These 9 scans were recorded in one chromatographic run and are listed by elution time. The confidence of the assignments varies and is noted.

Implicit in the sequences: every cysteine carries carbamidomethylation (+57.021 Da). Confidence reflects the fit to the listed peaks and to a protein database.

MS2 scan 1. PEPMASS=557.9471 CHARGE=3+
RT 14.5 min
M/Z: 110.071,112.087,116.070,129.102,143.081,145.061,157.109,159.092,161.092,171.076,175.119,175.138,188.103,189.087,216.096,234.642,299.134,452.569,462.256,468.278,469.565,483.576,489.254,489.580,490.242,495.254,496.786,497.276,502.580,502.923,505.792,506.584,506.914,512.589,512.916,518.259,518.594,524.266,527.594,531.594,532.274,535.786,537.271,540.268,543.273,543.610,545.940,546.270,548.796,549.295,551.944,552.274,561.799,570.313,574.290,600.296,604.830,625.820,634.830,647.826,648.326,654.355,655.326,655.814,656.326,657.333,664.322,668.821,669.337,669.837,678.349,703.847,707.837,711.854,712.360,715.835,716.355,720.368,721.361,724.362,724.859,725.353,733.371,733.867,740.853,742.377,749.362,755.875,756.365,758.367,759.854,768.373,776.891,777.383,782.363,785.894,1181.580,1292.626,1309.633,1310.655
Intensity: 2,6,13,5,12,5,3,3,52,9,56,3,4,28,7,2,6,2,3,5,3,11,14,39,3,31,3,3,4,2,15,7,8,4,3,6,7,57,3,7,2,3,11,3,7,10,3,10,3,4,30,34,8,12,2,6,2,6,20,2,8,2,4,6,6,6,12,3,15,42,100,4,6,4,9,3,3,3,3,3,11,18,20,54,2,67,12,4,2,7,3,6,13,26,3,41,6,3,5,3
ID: TSQSEETRVWHRR (confidence 0.99)
Molecular formula: C69H110N26O23
Mass error: -2.5 ppm
Measured neutral mass: 1670.819 Da
Fragment assignments:
678.349	y10++
742.377	y11++
524.266	y12+++
175.119	y1
733.867	y11-NH3++
161.092	a2
669.837	y10-NH3++
785.894	y12++
552.274	p-NH3+++
495.254	y11+++
551.944	p-H2O+++
189.087	b2
777.383	y12-NH3++
634.830	y9++
733.371	y11-H2O++
505.792	y7++
669.337	y10-H2O++
776.891	y12-H2O++
570.313	y8++
749.362	b12++
171.076	b2-H2O
561.799	y8-NH3++
216.096	SQ internal
299.134	b3-H2O
112.087	R-NH3 immonium
468.278	y3
188.103	SQ-CO internal
157.109	y1-H2O
496.786	y7-H2O++
497.276	y7-NH3++
159.092	W immonium
654.355	y4
740.853	b12-NH3++
452.569	y10+++
110.071	H immonium
234.642	y3++

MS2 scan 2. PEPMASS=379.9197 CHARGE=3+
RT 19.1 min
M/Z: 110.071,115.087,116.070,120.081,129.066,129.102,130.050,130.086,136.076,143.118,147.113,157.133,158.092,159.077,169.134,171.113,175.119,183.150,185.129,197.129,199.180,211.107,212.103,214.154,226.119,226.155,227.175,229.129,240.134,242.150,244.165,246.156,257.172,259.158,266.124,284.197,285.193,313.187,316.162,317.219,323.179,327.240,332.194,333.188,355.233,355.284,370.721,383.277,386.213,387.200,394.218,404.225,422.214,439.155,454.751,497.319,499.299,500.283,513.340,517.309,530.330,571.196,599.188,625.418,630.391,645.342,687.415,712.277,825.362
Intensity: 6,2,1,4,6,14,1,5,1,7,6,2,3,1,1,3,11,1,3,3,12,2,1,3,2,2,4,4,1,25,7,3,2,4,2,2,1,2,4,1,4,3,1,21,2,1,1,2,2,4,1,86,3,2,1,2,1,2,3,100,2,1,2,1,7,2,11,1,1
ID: RILNKPVGLK (confidence 0.90)
Molecular formula: C52H96N16O12
Mass error: -1.8 ppm
Measured neutral mass: 1136.737 Da
Fragment assignments:
129.102	y1-H2O
147.113	y1
130.086	y1-NH3
513.340	y5
257.172	y5++
497.319	b4
383.277	b3
317.219	y3
355.284	a3
625.418	b5

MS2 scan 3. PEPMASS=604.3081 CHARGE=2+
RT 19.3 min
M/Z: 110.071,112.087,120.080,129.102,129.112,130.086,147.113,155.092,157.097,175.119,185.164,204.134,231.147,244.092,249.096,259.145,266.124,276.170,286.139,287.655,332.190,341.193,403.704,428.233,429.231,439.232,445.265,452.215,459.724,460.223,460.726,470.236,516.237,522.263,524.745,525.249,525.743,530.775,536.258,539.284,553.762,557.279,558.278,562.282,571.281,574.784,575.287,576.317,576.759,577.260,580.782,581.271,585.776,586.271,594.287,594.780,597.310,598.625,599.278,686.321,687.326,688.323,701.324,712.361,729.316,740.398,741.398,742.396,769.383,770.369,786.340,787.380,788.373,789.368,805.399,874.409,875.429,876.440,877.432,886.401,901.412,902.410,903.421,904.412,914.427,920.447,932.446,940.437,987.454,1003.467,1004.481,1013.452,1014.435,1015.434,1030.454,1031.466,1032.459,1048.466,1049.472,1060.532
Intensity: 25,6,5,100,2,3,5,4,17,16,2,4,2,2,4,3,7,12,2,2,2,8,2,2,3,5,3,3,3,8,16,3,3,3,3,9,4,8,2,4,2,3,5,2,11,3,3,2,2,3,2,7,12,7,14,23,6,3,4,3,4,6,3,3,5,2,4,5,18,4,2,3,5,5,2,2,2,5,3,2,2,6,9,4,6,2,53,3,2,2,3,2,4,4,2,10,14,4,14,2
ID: FKYGIEEHGK (confidence 0.99)
Molecular formula: C56H82N14O16
Mass error: -1.4 ppm
Measured neutral mass: 1206.602 Da
Fragment assignments:
129.102	y1-H2O
932.446	y8
110.071	H immonium
769.383	y7
276.170	b2
530.775	y9++
341.193	y3
581.271	y5-H2O
914.427	y8-H2O
439.232	b3
120.080	F immonium
147.113	y1
599.278	y5
204.134	y2
712.361	y6
1004.481	b8
470.236	y4
130.086	y1-NH3
259.145	b2-NH3
522.263	y9-NH3++
1060.532	y9
987.454	b8-NH3

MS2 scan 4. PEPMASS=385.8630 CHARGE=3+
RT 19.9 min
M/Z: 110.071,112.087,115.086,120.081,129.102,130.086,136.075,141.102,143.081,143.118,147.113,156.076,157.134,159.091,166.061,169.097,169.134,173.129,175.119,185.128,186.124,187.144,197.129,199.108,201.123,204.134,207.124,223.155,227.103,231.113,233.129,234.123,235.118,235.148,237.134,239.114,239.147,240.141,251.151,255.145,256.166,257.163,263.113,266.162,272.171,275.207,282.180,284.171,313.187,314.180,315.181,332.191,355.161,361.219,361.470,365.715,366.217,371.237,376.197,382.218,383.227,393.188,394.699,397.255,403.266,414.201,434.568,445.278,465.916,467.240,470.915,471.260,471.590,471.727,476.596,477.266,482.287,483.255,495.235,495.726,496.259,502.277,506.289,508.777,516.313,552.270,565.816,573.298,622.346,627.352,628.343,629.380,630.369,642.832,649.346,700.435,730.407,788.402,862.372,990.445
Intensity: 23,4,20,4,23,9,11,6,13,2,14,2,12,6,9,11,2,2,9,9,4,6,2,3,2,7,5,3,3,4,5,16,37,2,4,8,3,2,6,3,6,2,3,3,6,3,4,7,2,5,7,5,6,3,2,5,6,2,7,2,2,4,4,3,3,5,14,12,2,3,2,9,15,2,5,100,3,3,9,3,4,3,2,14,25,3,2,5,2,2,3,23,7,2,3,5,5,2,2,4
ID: AAAAEEAAAAGPR (confidence 0.90)
Molecular formula: C47H78N16O18
Mass error: -0.7 ppm
Measured neutral mass: 1154.567 Da
Fragment assignments:
115.086	a2
143.081	b2
175.119	y1
471.260	y5
272.171	y2
414.201	b5
186.124	a3
112.087	R-NH3 immonium
255.145	y2-NH3
382.218	y4-H2O
471.727	y10++
Probable co-eluting peptide: AALAIQGK [z=2] - y1 147.113, y2 204.134, b3 256.166, y3 332.191, y4 445.278, y5 516.313, y7 700.435

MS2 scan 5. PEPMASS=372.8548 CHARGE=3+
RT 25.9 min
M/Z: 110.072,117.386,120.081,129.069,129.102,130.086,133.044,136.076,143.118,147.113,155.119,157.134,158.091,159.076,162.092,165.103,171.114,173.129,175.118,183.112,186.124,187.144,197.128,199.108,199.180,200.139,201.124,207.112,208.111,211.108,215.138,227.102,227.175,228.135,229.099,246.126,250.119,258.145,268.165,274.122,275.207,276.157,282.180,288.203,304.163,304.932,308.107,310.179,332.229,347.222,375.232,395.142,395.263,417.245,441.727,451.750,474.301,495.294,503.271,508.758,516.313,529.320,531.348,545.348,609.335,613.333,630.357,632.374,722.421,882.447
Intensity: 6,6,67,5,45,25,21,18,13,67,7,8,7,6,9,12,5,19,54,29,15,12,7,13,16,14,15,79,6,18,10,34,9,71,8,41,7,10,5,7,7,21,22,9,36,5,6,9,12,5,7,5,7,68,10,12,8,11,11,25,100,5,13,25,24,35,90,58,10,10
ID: SFCLNYGKK (confidence 0.99)
Molecular formula: C50H77N13O14S
Mass error: -0.7 ppm
Measured neutral mass: 1115.543 Da
Fragment assignments:
207.112	a2
147.113	y1
120.081	F immonium
129.102	y1-H2O
130.086	y1-NH3
609.335	y5
133.044	C(cam) immonium
136.076	Y immonium
332.229	y3
495.294	y4
882.447	y7
722.421	y6
441.727	y7++
275.207	y2
395.142	b3

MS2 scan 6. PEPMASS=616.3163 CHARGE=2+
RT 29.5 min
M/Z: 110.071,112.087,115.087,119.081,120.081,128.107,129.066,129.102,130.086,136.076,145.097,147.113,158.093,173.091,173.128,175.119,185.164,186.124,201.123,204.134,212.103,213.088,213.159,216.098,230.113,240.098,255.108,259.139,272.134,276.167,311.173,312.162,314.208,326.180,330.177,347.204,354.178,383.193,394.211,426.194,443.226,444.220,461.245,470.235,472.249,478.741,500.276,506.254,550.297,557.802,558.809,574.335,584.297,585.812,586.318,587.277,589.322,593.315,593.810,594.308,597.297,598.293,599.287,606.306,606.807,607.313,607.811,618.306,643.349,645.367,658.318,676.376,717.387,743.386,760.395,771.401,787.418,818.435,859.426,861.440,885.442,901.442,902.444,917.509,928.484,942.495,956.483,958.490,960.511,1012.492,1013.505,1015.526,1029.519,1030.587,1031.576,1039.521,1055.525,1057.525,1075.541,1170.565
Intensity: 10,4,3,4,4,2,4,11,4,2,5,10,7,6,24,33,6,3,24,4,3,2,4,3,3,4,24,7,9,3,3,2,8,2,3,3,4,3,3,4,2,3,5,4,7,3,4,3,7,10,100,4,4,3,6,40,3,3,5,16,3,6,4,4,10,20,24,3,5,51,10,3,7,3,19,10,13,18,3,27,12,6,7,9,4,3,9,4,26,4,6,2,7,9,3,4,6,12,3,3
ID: RMLMLDPAER (confidence 0.65)
Measured neutral mass: 1230.618 Da
Fragment assignments:
645.367	b5
587.277	y5
175.119	y1
607.811	p-NH3++
607.313	p-H2O++
760.395	b6
1057.525	b9
472.249	y4
158.093	y1-NH3
928.484	b8
112.087	R-NH3 immonium
1039.521	b9-H2O
1075.541	y9

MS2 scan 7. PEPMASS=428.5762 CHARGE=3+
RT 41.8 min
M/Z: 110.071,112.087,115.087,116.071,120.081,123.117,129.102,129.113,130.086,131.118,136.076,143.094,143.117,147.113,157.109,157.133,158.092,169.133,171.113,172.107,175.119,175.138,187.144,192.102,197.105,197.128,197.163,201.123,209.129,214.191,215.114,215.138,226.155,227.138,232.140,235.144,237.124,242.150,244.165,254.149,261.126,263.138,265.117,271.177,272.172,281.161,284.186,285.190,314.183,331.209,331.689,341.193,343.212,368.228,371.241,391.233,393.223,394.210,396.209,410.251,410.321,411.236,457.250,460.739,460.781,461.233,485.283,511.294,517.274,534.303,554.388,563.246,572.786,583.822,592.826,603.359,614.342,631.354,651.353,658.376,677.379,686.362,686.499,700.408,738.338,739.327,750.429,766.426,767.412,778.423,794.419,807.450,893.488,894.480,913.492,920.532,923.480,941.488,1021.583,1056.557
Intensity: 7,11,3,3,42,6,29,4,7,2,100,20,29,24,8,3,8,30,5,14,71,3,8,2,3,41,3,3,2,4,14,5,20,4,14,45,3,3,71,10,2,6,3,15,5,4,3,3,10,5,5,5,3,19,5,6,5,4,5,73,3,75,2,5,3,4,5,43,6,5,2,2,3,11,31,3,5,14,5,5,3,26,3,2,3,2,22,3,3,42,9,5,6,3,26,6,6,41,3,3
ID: VYTIRPYFPK (confidence 0.99)
Molecular formula: C64H94N14O14
Mass error: -0.5 ppm
Measured neutral mass: 1282.707 Da
Fragment assignments:
136.076	Y immonium
244.165	y2
235.144	a2
511.294	y8++
120.081	F immonium
592.826	y9++
129.102	y1-H2O
147.113	y1
226.155	y2-H2O
112.087	R-NH3 immonium
583.822	y9-H2O++
130.086	y1-NH3
893.488	b7
263.138	b2
391.233	y3
920.532	y7
371.241	TIR internal
651.353	y5
534.303	YTIR internal
807.450	y6
129.113	R immonium
227.138	y2-NH3
1021.583	y8

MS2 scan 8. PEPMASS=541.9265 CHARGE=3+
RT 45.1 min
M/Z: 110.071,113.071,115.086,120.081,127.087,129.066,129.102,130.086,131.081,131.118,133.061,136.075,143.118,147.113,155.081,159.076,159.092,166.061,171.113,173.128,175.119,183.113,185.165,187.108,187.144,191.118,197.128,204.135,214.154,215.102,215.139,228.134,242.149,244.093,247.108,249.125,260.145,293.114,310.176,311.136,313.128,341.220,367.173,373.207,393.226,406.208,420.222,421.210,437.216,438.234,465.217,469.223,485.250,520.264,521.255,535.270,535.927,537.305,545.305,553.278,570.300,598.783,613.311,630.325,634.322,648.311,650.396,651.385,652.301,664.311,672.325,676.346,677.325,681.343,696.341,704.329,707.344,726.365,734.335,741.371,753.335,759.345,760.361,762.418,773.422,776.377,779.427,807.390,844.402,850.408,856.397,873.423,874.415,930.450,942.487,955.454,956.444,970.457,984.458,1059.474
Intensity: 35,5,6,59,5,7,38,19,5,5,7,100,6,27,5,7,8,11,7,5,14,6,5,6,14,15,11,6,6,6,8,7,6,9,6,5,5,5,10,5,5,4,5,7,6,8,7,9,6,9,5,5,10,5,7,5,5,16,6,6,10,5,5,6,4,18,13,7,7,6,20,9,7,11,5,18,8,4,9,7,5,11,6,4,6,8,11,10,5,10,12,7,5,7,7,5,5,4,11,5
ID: QLWHEGPQYFYR (confidence 0.99)
Molecular formula: C78H102N20O19
Mass error: -3.3 ppm
Measured neutral mass: 1622.758 Da
Fragment assignments:
136.075	Y immonium
120.081	F immonium
110.071	H immonium
648.311	y4
175.119	y1
856.397	y6-NH3
759.345	y5-NH3
485.250	y3
734.335	b6-NH3
159.092	W immonium
776.377	y5
873.423	y6
930.450	y7
214.154	a2
437.216	y6++
242.149	b2
1059.474	y8
367.173	b6-H2O++
535.927	p-H2O+++
598.783	y9++

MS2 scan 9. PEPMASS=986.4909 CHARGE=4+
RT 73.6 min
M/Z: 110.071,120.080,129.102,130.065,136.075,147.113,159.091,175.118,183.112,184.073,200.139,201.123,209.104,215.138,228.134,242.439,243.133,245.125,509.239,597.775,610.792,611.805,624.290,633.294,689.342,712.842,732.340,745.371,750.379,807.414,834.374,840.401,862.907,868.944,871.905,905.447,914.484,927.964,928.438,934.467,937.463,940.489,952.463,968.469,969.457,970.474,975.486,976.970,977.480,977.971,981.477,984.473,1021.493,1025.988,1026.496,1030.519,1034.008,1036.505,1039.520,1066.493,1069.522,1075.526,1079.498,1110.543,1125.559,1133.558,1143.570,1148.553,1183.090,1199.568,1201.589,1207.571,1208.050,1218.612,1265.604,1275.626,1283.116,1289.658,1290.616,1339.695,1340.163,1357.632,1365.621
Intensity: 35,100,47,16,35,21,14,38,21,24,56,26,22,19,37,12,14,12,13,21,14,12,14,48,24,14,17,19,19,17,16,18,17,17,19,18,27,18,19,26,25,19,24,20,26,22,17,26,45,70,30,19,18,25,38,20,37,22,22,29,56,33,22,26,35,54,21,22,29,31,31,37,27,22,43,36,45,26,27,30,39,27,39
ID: SRGMGTVTFEQAIEAVQAISMFNGQFLFDRPMHVK (confidence 0.90)
Molecular formula: C175H272N48O50S3
Mass error: -0.9 ppm
Measured neutral mass: 3941.934 Da
Fragment assignments:
120.080	F immonium
1069.522	y18++
1133.558	y19++
633.294	b12++
129.102	y1-H2O
977.480	y16++
1283.116	y22++
1265.604	b12
1034.008	y17++
110.071	H immonium
1125.559	y9-NH3
1339.695	y23++
1183.090	y20++
1066.493	b10
1289.658	y10
937.463	b9
689.342	b7
1218.612	y21++
147.113	y1
597.775	b11++
1030.519	b20-NH3++
968.469	y16-H2O++
745.371	b14-H2O++
624.290	b12-H2O++

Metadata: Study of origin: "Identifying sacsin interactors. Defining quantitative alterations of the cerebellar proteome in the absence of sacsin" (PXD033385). Organisms in this study: Homo sapiens and Mus musculus. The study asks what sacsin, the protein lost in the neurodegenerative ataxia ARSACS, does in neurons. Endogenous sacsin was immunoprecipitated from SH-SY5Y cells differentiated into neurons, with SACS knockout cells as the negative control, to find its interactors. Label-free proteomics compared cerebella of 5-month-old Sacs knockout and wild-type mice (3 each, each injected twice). Sample details: strain: C57BL/6; material: cerebellum; genotype: wild type; extract: whole tissue lysate (8 M urea); method: Orbitrap Exploris 480. Digest: trypsin. These are HCD spectra.